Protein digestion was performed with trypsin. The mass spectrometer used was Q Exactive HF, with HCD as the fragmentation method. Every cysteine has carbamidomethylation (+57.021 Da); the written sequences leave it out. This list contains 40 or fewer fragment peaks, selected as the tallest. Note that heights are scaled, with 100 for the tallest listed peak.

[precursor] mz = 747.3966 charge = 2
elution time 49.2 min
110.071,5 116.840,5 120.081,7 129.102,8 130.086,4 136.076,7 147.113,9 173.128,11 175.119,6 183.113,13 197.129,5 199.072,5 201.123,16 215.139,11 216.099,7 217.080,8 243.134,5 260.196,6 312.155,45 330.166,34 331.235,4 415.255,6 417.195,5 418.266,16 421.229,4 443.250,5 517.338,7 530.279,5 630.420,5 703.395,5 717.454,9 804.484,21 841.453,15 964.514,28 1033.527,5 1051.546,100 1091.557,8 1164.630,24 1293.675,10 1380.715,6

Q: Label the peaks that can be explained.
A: 1051.546 -> y10, 312.155 -> b3-H2O, 330.166 -> b3, 964.514 -> y9, 1164.630 -> y11, 804.484 -> y8, 201.123 -> b2, 418.266 -> y4, 183.113 -> b2-H2O, 215.139 -> int EI-CO, 173.128 -> a2, 1293.675 -> y12, 147.113 -> y1, 717.454 -> y7, 217.080 -> int SE, 129.102 -> y1-H2O, 517.338 -> y5, 1380.715 -> y13, 415.255 -> a4, 260.196 -> y2, 443.250 -> b4, 630.420 -> y6, 243.134 -> int EI, 530.279 -> b5, 417.195 -> int SEIS, 199.072 -> int SE-H2O, 1033.527 -> y10-H2O, 331.235 -> y3, 130.086 -> y1-NH3

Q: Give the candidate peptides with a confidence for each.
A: LSEISCSSLVSALK (firm)

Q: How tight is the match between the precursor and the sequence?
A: Calculation gives m/z 747.3976, hence an error of -1.4 ppm.